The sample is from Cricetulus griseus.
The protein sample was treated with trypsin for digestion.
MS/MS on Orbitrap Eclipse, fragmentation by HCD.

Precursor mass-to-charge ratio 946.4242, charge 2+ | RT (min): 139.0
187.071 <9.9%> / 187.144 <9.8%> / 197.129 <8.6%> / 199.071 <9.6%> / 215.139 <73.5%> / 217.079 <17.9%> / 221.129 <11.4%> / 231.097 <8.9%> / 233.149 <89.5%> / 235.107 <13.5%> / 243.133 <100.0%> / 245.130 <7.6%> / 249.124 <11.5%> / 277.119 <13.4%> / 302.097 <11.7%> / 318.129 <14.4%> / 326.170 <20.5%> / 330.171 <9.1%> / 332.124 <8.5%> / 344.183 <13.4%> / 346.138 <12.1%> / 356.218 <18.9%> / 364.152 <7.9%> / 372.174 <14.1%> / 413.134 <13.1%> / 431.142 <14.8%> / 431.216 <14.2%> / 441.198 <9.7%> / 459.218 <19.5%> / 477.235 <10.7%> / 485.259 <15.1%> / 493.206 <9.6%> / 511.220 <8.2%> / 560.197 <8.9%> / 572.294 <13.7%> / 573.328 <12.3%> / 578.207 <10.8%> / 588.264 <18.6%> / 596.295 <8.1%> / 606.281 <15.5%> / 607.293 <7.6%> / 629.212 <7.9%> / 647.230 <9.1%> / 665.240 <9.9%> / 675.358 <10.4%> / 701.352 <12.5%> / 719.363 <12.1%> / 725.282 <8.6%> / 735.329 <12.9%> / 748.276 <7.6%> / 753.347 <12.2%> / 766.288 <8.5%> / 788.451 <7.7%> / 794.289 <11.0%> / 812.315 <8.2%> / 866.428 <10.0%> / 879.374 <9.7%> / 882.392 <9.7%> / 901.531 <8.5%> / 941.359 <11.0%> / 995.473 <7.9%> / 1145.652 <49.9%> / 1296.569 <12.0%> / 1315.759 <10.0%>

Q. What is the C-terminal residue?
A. L/I, leucine or isoleucine.

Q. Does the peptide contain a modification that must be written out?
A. Nope.

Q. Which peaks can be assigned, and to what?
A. {"internal-EG": 187.071, "a2": 215.139, "internal-ET": 231.097, "y2": 233.149, "internal-SF": 235.107, "b2": 243.133, "internal-FE-CO": 249.124, "internal-FE": 277.119, "internal-GED": 302.097, "internal-SET": 318.129, "y3-H2O": 344.183, "internal-ESF-H2O": 346.138, "b3": 356.218, "internal-ESF": 364.152, "internal-EIE": 372.174, "internal-EGED": 431.142, "y4-H2O": 431.216, "internal-IESF": 477.235, "b4": 485.259, "internal-ESFF": 511.220, "b5": 572.294, "y5": 596.295, "b6-H2O": 701.352, "b6": 719.363, "b7": 866.428, "y8-H2O": 879.374, "b8": 995.473, "b11": 1296.569}

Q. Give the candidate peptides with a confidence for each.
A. IEIESFFEGEDFSETL (near certain)